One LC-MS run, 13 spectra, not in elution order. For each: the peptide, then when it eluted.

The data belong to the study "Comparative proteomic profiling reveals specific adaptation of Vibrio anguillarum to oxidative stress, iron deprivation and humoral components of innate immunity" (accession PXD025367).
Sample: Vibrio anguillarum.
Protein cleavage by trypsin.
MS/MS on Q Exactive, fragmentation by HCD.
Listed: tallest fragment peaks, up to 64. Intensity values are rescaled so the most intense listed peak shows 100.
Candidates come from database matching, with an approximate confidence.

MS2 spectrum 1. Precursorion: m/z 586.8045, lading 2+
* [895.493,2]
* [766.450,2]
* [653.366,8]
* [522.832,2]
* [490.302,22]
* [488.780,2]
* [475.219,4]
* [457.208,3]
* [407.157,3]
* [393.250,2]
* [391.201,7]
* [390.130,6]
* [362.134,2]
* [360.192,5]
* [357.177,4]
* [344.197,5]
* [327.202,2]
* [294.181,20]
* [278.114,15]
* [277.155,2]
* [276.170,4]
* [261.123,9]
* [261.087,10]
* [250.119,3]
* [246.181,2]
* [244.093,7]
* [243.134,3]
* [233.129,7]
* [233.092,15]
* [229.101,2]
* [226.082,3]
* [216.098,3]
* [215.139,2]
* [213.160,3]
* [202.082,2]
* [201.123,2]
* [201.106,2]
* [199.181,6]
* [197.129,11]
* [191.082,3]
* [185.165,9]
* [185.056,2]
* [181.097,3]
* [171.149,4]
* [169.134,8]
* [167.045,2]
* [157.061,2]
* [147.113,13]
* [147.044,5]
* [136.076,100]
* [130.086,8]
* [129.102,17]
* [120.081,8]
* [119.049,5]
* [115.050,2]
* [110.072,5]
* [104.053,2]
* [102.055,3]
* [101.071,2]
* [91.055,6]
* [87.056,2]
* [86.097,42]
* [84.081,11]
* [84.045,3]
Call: YNELYPVFK
Estimated confidence: very high, 99%
Annotated peaks: 84.045 (imm(E-H2O)), 84.081 (imm(K-NH3)), 86.097 (imm(L/I)), 87.056 (imm(N)), 102.055 (imm(E)), 120.081 (imm(F)), 129.102 (y1-H2O), 130.086 (y1-NH3), 136.076 (imm(Y)), 147.113 (y1), 169.134 (internal-PV-CO), 197.129 (internal-PV), 215.139 (internal-EL-CO), 216.098 (internal-NE-CO), 226.082 (internal-NE-H2O), 233.129 (internal-YP-CO), 243.134 (internal-EL), 244.093 (internal-NE), 250.119 (a2), 261.087 (b2-NH3), 261.123 (internal-YP), 276.170 (y2-H2O), 277.155 (y2-NH3), 278.114 (b2), 294.181 (y2), 344.197 (internal-PVF), 357.177 (internal-NEL), 360.192 (internal-YPV), 390.130 (b3-NH3), 393.250 (y3), 407.157 (b3), 490.302 (y4), 653.366 (y5), 766.450 (y6), 895.493 (y7)
Retention time: 28.2 min

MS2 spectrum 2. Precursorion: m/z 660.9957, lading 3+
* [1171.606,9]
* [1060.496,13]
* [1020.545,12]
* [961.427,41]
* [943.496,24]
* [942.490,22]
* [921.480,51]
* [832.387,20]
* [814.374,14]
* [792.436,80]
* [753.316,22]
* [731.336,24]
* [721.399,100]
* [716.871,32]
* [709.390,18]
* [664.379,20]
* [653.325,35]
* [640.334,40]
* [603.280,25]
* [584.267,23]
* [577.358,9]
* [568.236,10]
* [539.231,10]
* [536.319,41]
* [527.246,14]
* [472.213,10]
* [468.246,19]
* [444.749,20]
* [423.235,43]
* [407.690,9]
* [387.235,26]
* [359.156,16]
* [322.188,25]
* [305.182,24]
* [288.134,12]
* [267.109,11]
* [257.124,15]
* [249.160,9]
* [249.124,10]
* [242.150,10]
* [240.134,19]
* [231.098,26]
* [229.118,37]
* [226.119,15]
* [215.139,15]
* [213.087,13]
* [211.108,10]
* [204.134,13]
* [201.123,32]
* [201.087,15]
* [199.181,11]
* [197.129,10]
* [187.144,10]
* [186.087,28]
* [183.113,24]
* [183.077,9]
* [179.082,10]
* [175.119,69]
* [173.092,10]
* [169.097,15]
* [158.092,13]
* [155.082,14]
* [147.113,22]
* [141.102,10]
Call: KDDPAGFTEVEAGQLTFR
Estimated confidence: very high, 99%
Annotated peaks: 141.102 (internal-PA-CO), 158.092 (y1-NH3), 169.097 (internal-PA), 173.092 (internal-EA-CO), 175.119 (y1), 183.077 (internal-EA-H2O), 186.087 (internal-GQ), 187.144 (internal-LT-CO), 197.129 (internal-LT-H2O), 201.087 (internal-EA), 201.123 (internal-EV-CO), 211.108 (internal-EV-H2O), 213.087 (internal-DP), 215.139 (internal-LT), 226.119 (b2-H2O), 229.118 (internal-EV), 231.098 (internal-TE), 242.150 (internal-QL), 249.124 (internal-FT), 257.124 (internal-AGQ), 322.188 (y2), 359.156 (b3), 407.690 (b8-H2O^2), 423.235 (y3), 472.213 (b9-H2O^2), 527.246 (b5), 536.319 (y4), 584.267 (b6), 603.280 (internal-PAGFTE), 664.379 (y5), 721.399 (y6), 731.336 (b7), 792.436 (y7), 814.374 (b8-H2O), 832.387 (b8), 921.480 (y8), 961.427 (b9), 1020.545 (y9), 1060.496 (b10)
Probable second peptide in the scan: RIEEITAEVEVGAIYTGK/3 at m/z 660.02, with 147.113 (y1), 204.134 (y2), 305.182 (y3), 468.246 (y4), 709.390 (y7), 942.490 (b8)
Retention time: 29.0 min

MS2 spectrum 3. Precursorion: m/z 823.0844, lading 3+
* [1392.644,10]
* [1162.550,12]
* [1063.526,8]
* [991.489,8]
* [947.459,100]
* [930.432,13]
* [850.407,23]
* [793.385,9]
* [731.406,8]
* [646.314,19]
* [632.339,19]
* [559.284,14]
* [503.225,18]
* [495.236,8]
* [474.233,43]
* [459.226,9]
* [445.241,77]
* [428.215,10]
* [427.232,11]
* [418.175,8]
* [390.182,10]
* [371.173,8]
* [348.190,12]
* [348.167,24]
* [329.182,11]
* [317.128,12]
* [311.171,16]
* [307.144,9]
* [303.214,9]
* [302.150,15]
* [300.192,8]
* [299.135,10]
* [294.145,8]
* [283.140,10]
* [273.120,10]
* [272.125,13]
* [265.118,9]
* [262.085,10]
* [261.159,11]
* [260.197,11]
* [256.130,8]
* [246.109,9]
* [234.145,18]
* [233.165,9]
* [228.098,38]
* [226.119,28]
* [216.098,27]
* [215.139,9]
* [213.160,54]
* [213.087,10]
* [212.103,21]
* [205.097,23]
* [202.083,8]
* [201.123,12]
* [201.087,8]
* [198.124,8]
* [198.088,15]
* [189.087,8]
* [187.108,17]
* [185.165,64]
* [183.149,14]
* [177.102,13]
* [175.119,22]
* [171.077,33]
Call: VLSQGFITC(cam)GVSTGLPGFSNPNSK
Estimated confidence: very high, 99%
Annotated peaks: 171.077 (internal-ST-H2O), 177.102 (internal-GF-CO), 185.165 (a2), 187.108 (internal-VS), 189.087 (internal-ST), 198.088 (internal-SQ-H2O), 201.123 (internal-LS), 202.083 (internal-SN), 205.097 (internal-GF), 212.103 (internal-NP), 213.160 (b2), 215.139 (internal-IT), 216.098 (internal-SQ), 228.098 (internal-STG-H2O), 233.165 (internal-FI-CO), 234.145 (y2), 246.109 (internal-STG), 261.159 (internal-FI), 262.085 (internal-TC(cam)), 273.120 (internal-SQG), 299.135 (internal-SNP), 300.192 (b3), 302.150 (internal-PGF), 311.171 (internal-LSQ-H2O), 317.128 (internal-C(cam)GV), 329.182 (internal-LSQ), 348.190 (y3), 418.175 (internal-TC(cam)GV), 427.232 (y4-H2O), 428.215 (y4-NH3), 445.241 (y4), 474.233 (y9^2), 503.225 (internal-PGFSN), 559.284 (y5), 632.339 (b6), 646.314 (y6), 793.385 (y7), 850.407 (y8), 930.432 (y9-NH3), 947.459 (y9), 1063.526 (b10)
Retention time: 40.9 min

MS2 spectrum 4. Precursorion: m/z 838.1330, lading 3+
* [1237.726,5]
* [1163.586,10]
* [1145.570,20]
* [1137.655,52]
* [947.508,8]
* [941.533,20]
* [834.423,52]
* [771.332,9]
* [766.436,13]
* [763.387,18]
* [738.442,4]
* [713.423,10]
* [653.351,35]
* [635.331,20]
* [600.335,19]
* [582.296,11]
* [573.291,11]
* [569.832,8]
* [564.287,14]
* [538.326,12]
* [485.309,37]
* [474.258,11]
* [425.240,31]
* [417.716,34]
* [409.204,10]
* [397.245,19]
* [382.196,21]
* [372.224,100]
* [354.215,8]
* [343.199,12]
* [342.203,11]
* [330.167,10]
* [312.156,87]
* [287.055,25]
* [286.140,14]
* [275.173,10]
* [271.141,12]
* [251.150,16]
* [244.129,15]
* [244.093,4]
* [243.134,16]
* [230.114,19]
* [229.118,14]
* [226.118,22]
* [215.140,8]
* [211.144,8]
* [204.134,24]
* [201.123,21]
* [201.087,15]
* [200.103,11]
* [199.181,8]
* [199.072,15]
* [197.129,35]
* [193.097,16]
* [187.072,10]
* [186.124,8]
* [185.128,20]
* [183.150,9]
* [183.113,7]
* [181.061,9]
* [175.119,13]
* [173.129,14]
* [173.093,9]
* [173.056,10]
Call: LHGANAAQALESLVPVDIIDLPAGK
Estimated confidence: very high, 99%
Annotated peaks: 173.129 (internal-SL-CO), 183.113 (internal-SL-H2O), 183.150 (internal-LP-CO), 185.128 (internal-AL), 186.124 (y2-H2O), 197.129 (internal-VP), 200.103 (internal-AQ), 201.123 (internal-SL), 204.134 (y2), 211.144 (internal-LP), 215.140 (internal-LE-CO), 226.118 (internal-PAG), 229.118 (internal-DI), 243.134 (internal-LE), 251.150 (b2), 271.141 (internal-AAQ), 275.173 (y3), 312.156 (internal-PVD), 330.167 (internal-LES), 342.203 (internal-DII), 354.215 (y4-H2O), 372.224 (y4), 382.196 (b8^2), 397.245 (internal-SLVP), 409.204 (b9-NH3^2), 417.716 (b9^2), 425.240 (internal-PVDI), 474.258 (b10^2), 485.309 (y5), 538.326 (internal-PVDII), 564.287 (b6), 573.291 (b12-H2O^2), 582.296 (b12^2), 600.335 (y6), 635.331 (b7), 653.351 (internal-PVDIID), 713.423 (y7), 763.387 (b8), 834.423 (b9), 941.533 (y9), 947.508 (b10), 1137.655 (y11), 1145.570 (b12-H2O), 1163.586 (b12)
Retention time: 52.7 min

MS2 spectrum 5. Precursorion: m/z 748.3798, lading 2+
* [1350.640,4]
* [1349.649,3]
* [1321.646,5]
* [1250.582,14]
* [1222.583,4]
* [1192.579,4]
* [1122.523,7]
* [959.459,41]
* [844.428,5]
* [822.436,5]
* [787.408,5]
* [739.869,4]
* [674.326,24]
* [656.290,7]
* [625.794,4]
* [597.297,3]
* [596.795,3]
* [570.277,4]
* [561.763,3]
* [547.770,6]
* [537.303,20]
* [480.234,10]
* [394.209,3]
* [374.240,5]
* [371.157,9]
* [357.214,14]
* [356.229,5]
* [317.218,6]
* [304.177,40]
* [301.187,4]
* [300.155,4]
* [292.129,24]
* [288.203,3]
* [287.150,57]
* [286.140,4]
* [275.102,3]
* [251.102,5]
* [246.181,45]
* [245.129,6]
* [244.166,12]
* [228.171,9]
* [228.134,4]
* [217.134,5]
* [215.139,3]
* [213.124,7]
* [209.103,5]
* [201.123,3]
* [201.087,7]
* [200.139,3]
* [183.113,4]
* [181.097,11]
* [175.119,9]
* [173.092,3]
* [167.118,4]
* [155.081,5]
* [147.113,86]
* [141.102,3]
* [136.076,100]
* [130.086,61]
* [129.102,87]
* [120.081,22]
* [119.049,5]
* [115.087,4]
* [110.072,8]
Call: FRPGTDIGDYQVK
Estimated confidence: very high, 99%
Annotated peaks: 120.081 (imm(F)), 129.102 (y1-H2O), 130.086 (y1-NH3), 136.076 (imm(Y)), 147.113 (y1), 155.081 (internal-PG), 200.139 (internal-QV-CO), 228.134 (internal-QV), 228.171 (y2-H2O), 246.181 (y2), 286.140 (internal-DIG), 287.150 (b2-NH3), 292.129 (internal-YQ), 304.177 (b2), 356.229 (y3-H2O), 357.214 (y3-NH3), 371.157 (internal-PGTD), 374.240 (y3), 394.209 (b7^2), 480.234 (b9^2), 537.303 (y4), 561.763 (b10^2), 596.795 (y11^2), 597.297 (y11^2 M+1), 625.794 (b11^2), 674.326 (b6), 739.869 (p-NH3^2), 787.408 (b7), 822.436 (y7), 844.428 (b8), 959.459 (b9), 1122.523 (b10), 1192.579 (y11), 1222.583 (a11), 1250.582 (b11), 1321.646 (a12), 1349.649 (b12)
Retention time: 17.0 min

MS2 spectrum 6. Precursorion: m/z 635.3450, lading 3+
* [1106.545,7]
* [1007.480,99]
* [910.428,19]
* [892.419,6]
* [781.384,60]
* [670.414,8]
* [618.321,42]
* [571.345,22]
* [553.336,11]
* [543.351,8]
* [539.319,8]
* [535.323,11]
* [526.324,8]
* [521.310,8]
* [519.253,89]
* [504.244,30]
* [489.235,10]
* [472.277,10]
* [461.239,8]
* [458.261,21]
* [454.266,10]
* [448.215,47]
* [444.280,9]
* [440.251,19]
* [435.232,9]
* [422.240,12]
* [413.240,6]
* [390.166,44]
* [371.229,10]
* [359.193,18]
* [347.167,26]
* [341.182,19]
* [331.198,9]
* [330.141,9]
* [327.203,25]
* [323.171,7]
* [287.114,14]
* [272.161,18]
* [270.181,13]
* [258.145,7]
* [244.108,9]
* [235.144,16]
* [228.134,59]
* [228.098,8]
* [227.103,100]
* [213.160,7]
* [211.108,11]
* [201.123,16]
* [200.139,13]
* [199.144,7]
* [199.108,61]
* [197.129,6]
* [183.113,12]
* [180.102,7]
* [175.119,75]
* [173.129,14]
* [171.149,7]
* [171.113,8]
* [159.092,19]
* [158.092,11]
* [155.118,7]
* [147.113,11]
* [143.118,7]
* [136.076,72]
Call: LSTGLVVQVPEYVATGDR
Estimated confidence: very high, 99%
Annotated peaks: 136.076 (imm(Y)), 143.118 (internal-GL-CO), 158.092 (y1-NH3), 171.113 (internal-GL), 171.149 (internal-VV-CO), 173.129 (a2), 175.119 (y1), 183.113 (b2-H2O), 197.129 (internal-VP), 199.108 (internal-PE-CO), 199.144 (internal-VV), 200.139 (internal-VQ-CO), 201.123 (b2), 213.160 (internal-LV), 227.103 (internal-PE), 228.134 (internal-VQ), 270.181 (internal-GLV), 272.161 (internal-TGL), 327.203 (internal-VVQ), 330.141 (y3-NH3), 331.198 (a4), 341.182 (b4-H2O), 347.167 (y3), 359.193 (b4), 371.229 (internal-TGLV), 390.166 (internal-PEY), 444.280 (a5), 448.215 (y4), 454.266 (b5-H2O), 472.277 (b5), 489.235 (internal-VPEY), 504.244 (y9^2), 519.253 (y5), 543.351 (a6), 553.336 (b6-H2O), 571.345 (b6), 618.321 (y6), 670.414 (b7), 781.384 (y7), 892.419 (y8-H2O), 910.428 (y8), 1007.480 (y9), 1106.545 (y10)
Retention time: 36.9 min

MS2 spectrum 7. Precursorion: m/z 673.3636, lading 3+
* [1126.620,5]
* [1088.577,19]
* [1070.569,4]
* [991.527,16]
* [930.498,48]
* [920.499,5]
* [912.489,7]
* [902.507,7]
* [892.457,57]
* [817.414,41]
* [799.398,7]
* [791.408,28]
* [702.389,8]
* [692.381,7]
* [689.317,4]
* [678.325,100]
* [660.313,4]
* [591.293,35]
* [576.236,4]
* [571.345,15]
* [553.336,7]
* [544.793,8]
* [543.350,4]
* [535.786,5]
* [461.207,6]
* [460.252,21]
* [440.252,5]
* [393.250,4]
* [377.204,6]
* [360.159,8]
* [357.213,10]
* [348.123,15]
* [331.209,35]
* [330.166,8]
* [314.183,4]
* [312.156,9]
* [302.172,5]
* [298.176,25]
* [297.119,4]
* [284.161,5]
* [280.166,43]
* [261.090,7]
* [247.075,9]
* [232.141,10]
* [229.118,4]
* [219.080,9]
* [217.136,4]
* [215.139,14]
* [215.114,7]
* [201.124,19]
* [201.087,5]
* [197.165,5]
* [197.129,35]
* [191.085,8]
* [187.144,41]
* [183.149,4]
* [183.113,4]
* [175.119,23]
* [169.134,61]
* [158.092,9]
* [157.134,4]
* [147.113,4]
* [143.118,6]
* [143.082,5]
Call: KLDTIMDIPVTISMEVGR
Estimated confidence: very high, 99%
Annotated peaks: 158.092 (y1-NH3), 169.134 (internal-PV-CO), 175.119 (y1), 183.113 (internal-VT-H2O), 187.144 (internal-TI-CO), 191.085 (internal-SM-CO), 197.129 (internal-PV), 201.124 (internal-VT), 215.114 (y2-NH3), 215.139 (internal-TI), 219.080 (internal-SM), 229.118 (internal-LD), 232.141 (y2), 247.075 (internal-MD), 261.090 (internal-ME), 280.166 (internal-PVT-H2O), 284.161 (internal-TIS-H2O), 298.176 (internal-PVT), 302.172 (internal-TIS), 312.156 (internal-LDT-H2O), 314.183 (y3-NH3), 330.166 (internal-LDT), 331.209 (y3), 348.123 (internal-SME), 357.213 (b3), 360.159 (internal-IMD), 440.252 (b4-H2O), 460.252 (y4), 461.207 (internal-DTIM), 535.786 (y10-H2O^2), 543.350 (a5), 544.793 (y10^2), 553.336 (b5-H2O), 571.345 (b5), 591.293 (y5), 660.313 (y6-H2O), 678.325 (y6), 702.389 (b6), 791.408 (y7), 799.398 (b7-H2O), 817.414 (b7), 892.457 (y8), 902.507 (a8), 912.489 (b8-H2O), 930.498 (b8), 991.527 (y9), 1070.569 (y10-H2O), 1088.577 (y10), 1126.620 (b10)
Retention time: 46.7 min

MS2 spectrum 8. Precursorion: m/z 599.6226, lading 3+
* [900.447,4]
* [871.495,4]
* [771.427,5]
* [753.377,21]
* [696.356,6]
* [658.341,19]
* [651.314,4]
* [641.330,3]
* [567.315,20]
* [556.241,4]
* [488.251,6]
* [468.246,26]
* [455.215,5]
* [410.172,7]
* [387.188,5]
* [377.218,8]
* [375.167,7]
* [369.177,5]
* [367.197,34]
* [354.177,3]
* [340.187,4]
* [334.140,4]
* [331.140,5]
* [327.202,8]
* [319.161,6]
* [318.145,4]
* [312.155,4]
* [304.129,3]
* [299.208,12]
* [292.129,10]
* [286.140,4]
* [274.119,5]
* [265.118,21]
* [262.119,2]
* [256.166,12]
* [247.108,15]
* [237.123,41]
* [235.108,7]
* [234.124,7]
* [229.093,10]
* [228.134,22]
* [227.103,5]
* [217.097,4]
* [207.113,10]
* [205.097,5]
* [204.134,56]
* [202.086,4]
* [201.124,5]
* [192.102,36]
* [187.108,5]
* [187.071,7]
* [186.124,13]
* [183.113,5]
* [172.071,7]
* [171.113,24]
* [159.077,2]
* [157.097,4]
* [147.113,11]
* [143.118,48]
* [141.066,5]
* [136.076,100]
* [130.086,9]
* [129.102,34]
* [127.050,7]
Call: YTYAGIGGNFGEVTYGK
Estimated confidence: very high, 99%
Annotated peaks: 129.102 (y1-H2O), 130.086 (y1-NH3), 136.076 (imm(Y)), 143.118 (internal-GI-CO), 147.113 (y1), 159.077 (internal-GE-CO), 171.113 (internal-GI), 172.071 (internal-GN), 183.113 (internal-VT-H2O), 186.124 (y2-H2O), 187.071 (internal-GE), 187.108 (y2-NH3), 201.124 (internal-VT), 204.134 (y2), 205.097 (internal-FG), 207.113 (internal-YA-CO), 228.134 (internal-GIG), 229.093 (internal-GGN), 234.124 (internal-NF-CO), 235.108 (internal-YA), 237.123 (a2), 247.108 (b2-H2O), 262.119 (internal-NF), 265.118 (b2), 286.140 (internal-GEV), 292.129 (internal-YAG), 334.140 (internal-FGE), 367.197 (y3), 387.188 (internal-GEVT), 410.172 (b3-H2O), 468.246 (y4), 556.241 (b5), 567.315 (y5), 651.314 (b6-H2O), 696.356 (y6), 753.377 (y7), 900.447 (y8)
Retention time: 30.1 min

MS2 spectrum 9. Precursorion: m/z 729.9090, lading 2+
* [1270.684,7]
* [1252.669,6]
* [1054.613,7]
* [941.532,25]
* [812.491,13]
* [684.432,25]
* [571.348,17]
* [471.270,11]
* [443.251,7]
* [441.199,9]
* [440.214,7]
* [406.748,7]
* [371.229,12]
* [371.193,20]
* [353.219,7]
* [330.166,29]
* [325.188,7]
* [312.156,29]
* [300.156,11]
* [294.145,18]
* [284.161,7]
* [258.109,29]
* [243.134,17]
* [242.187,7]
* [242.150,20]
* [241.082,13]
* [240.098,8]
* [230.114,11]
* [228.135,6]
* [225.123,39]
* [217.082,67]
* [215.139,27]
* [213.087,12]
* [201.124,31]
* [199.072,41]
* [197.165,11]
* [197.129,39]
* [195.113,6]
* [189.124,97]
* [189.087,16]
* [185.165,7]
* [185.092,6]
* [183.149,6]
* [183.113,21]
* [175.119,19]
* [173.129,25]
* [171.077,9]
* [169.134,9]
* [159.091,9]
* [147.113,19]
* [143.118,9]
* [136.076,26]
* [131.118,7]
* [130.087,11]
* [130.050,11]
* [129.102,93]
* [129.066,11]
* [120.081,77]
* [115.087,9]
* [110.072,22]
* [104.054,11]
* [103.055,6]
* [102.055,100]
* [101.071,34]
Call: KLESLLQELSELG
Estimated confidence: very high, 99%
Annotated peaks: 101.071 (imm(Q)), 102.055 (imm(E)), 189.124 (y2), 242.187 (b2), 300.156 (y3-H2O), 353.219 (b3-H2O), 371.229 (b3), 406.748 (b7^2), 471.270 (b8^2), 571.348 (b5), 684.432 (b6), 812.491 (b7), 941.532 (b8), 1054.613 (b9), 1252.669 (b11-H2O), 1270.684 (b11)
Retention time: 53.7 min

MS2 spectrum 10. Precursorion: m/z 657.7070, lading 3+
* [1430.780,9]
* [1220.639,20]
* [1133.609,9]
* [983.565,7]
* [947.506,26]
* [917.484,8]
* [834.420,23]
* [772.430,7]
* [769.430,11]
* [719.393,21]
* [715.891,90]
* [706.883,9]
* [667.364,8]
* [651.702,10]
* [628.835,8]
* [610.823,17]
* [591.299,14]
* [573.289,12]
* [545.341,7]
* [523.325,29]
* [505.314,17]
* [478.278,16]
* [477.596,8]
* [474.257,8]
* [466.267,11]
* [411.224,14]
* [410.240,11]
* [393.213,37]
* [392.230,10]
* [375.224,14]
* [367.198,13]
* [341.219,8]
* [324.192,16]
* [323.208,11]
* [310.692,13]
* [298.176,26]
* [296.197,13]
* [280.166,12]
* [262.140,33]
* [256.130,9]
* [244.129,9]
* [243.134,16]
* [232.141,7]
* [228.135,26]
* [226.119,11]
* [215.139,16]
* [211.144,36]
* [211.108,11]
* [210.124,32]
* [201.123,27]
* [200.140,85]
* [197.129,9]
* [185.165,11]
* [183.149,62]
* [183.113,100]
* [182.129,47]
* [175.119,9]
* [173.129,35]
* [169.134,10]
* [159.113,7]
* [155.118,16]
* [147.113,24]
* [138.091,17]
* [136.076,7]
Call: QVLSLPLSSVLDKSEIDK
Estimated confidence: very high, 99%
Annotated peaks: 147.113 (y1), 173.129 (internal-LS-CO), 183.113 (internal-LS-H2O), 183.149 (internal-LP-CO), 200.140 (a2), 201.123 (internal-LS), 210.124 (b2-H2O), 211.108 (b2-NH3), 211.144 (internal-LP), 215.139 (internal-EI-CO), 228.135 (b2), 243.134 (internal-EI), 244.129 (y2-H2O), 262.140 (y2), 280.166 (internal-SLP-H2O), 298.176 (internal-SLP), 323.208 (b3-H2O), 324.192 (b3-NH3), 341.219 (b3), 375.224 (y3), 410.240 (b4-H2O), 411.224 (b4-NH3), 474.257 (y8^2), 523.325 (b5-H2O), 573.289 (y5-H2O), 591.299 (y5), 610.823 (y11^2), 651.702 (p-H2O^3), 667.364 (y12^2), 706.883 (y13-H2O^2), 715.891 (y13^2), 719.393 (y6), 772.430 (y14^2), 834.420 (y7), 947.506 (y8), 1133.609 (y10), 1220.639 (y11), 1430.780 (y13)
Retention time: 37.3 min

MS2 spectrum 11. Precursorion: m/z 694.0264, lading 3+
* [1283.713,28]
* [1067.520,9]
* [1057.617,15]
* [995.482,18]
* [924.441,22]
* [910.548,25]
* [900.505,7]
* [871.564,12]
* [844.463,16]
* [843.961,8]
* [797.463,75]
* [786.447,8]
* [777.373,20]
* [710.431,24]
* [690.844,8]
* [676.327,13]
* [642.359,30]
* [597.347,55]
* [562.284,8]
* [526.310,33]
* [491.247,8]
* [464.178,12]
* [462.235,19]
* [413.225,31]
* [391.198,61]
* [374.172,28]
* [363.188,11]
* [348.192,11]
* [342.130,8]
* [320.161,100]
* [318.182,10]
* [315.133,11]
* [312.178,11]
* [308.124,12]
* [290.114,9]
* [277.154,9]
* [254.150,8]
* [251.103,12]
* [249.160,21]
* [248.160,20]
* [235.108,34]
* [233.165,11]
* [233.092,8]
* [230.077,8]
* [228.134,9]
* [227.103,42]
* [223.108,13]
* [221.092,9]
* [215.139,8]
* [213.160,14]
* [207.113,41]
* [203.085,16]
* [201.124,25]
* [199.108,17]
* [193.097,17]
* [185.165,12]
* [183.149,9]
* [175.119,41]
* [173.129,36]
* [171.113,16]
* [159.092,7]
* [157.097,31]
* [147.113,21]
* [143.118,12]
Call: LGYSFNDPEFISLALTHR
Estimated confidence: very high, 99%
Annotated peaks: 143.118 (a2), 171.113 (b2), 175.119 (y1), 290.114 (internal-GYS-H2O), 308.124 (internal-GYS), 312.178 (y2), 342.130 (internal-DPE), 348.192 (internal-FIS), 374.172 (internal-PEF), 413.225 (y3), 464.178 (internal-SFND), 526.310 (y4), 597.347 (y5), 642.359 (y11^2), 710.431 (y6), 797.463 (y7), 910.548 (y8), 1057.617 (y9), 1283.713 (y11)
Retention time: 44.5 min

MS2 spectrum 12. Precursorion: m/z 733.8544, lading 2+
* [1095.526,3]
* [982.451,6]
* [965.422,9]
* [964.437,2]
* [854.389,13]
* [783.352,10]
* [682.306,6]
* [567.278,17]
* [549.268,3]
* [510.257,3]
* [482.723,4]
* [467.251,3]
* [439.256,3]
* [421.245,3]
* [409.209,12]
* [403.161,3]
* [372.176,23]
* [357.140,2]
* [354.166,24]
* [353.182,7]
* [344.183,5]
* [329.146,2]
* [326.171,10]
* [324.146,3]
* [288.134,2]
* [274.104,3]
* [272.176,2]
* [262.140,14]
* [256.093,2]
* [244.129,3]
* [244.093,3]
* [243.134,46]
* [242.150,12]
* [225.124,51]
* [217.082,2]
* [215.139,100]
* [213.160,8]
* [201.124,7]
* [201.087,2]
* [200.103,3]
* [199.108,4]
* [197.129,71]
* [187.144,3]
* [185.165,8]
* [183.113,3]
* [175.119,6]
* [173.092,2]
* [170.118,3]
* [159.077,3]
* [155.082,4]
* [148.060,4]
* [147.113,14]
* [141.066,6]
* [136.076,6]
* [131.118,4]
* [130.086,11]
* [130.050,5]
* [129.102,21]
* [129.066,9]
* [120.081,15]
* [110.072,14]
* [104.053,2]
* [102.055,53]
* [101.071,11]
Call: ELEIQATDGTFDK
Estimated confidence: very high, 99%
Annotated peaks: 101.071 (imm(Q)), 102.055 (a1), 120.081 (imm(F)), 129.102 (y1-H2O), 130.086 (y1-NH3), 141.066 (internal-GT-H2O), 147.113 (y1), 155.082 (internal-AT-H2O), 159.077 (internal-GT), 173.092 (internal-AT), 200.103 (internal-QA), 215.139 (a2), 217.082 (internal-TD), 225.124 (b2-H2O), 242.150 (internal-IQ), 243.134 (b2), 244.129 (y2-H2O), 256.093 (internal-TDG-H2O), 262.140 (y2), 274.104 (internal-TDG), 344.183 (a3), 354.166 (b3-H2O), 372.176 (b3), 409.209 (y3), 467.251 (b4-H2O), 482.723 (y9-H2O^2), 510.257 (y4), 549.268 (y5-H2O), 567.278 (y5), 682.306 (y6), 783.352 (y7), 854.389 (y8), 964.437 (y9-H2O), 965.422 (y9-NH3), 982.451 (y9), 1095.526 (y10)
Retention time: 22.6 min

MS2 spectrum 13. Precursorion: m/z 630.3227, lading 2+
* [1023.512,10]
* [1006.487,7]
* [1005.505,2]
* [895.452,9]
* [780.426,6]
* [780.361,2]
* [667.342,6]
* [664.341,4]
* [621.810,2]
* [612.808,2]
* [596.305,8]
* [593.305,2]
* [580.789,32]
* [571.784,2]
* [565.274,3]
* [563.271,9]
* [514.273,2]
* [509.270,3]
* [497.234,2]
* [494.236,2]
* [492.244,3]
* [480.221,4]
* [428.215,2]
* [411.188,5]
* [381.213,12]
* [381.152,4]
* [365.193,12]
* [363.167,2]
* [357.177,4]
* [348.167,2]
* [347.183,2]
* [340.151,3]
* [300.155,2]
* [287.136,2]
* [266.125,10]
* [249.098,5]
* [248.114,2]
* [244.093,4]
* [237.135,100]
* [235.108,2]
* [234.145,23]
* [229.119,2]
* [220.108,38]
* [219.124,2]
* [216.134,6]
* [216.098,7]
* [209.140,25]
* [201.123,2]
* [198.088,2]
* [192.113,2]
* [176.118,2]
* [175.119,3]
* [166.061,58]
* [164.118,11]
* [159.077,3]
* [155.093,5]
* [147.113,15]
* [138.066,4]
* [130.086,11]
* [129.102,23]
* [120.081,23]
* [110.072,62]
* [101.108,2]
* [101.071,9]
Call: VHQDLASQFSK
Estimated confidence: very high, 99%
Annotated peaks: 101.071 (imm(Q)), 101.108 (imm(K)), 110.072 (imm(H)), 120.081 (imm(F)), 129.102 (y1-H2O), 130.086 (y1-NH3), 147.113 (y1), 159.077 (internal-AS), 198.088 (internal-SQ-H2O), 201.123 (internal-DL-CO), 209.140 (a2), 216.098 (internal-SQ), 216.134 (y2-H2O), 219.124 (b2-H2O), 229.119 (internal-DL), 234.145 (y2), 235.108 (internal-FS), 237.135 (b2), 244.093 (internal-QD), 266.125 (internal-HQ), 287.136 (internal-ASQ), 300.155 (internal-DLA), 347.183 (b3-H2O), 348.167 (b3-NH3), 357.177 (internal-QDL), 363.167 (internal-SQF), 365.193 (b3), 381.152 (internal-HQD), 381.213 (y3), 428.215 (internal-QDLA), 480.221 (b4), 492.244 (y4-NH3), 494.236 (internal-HQDL), 509.270 (y4), 571.784 (y10-H2O^2), 580.789 (y10^2), 593.305 (b5), 596.305 (y5), 621.810 (p-NH3^2), 664.341 (b6), 667.342 (y6), 780.426 (y7), 895.452 (y8), 1005.505 (y9-H2O), 1006.487 (y9-NH3), 1023.512 (y9)
Retention time: 13.6 min